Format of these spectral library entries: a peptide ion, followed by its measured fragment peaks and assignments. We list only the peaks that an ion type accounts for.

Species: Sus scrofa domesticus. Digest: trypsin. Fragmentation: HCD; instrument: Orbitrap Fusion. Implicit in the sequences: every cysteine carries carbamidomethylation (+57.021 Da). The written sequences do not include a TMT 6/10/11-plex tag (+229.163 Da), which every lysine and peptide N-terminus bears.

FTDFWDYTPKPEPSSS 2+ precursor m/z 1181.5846
[120.081,47] <imm(F)>
[136.075,68] <imm(Y)>
[230.170,1000] <intact tag>
[280.114,25] <y3>
[349.244,75] <a1>
[377.167,90] <y4>
[377.238,113] <b1>
[478.288,39] <b2>
[593.314,359] <b3>
[740.382,82] <b4>
[880.459,71] <b10++>
[880.959,90] <b10++ isotope>
[898.468,44] <a5>
[926.459,28] <b5>
[960.520,28] <y7>
[993.508,74] <b12++>
[1041.486,161] <b6>
[1057.573,109] <y8>
[1204.550,37] <b7>
[1305.598,32] <b8>
Reliability: secure

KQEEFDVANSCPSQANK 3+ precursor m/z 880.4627
[230.170,695] <intact tag>
[376.275,170] <y1>
[422.768,55] <b3++>
[437.254,102] <y6++>
[473.291,43] <y2-NH3>
[487.290,108] <b4++>
[490.319,163] <y2>
[560.824,48] <b5++>
[561.355,149] <y3>
[587.429,71] <b1>
[618.337,1000] <b6++>
[667.872,256] <b7++>
[689.409,74] <y4>
[703.389,211] <b8++>
[760.413,123] <b9++>
[776.445,94] <y5>
[794.922,69] <b10-H2O++>
[803.923,65] <b10++>
[873.498,457] <y6>
[1033.523,75] <y7>
Reliability: secure

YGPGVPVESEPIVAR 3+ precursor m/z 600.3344
[102.055,63] <imm(E)>
[136.076,241] <imm(Y)>
[158.092,82] <y1-NH3>
[175.119,372] <y1>
[230.170,972] <intact tag>
[246.156,48] <y2>
[310.213,79] <int PIV>
[326.171,120] <int PVE>
[328.198,60] <y3-NH3>
[345.224,96] <y3>
[365.239,248] <a1>
[393.234,182] <b1>
[450.256,300] <b2>
[458.308,54] <y4>
[538.334,66] <y5-NH3>
[555.362,644] <y5>
[576.334,143] <a4>
[604.330,1000] <b4>
[675.403,872] <a5>
[684.403,79] <y6>
[703.398,785] <b5>
[771.436,369] <y7>
[882.467,94] <y8-H2O>
[900.478,525] <y8>
[999.545,172] <y9>
[1096.597,119] <y10>
Reliability: secure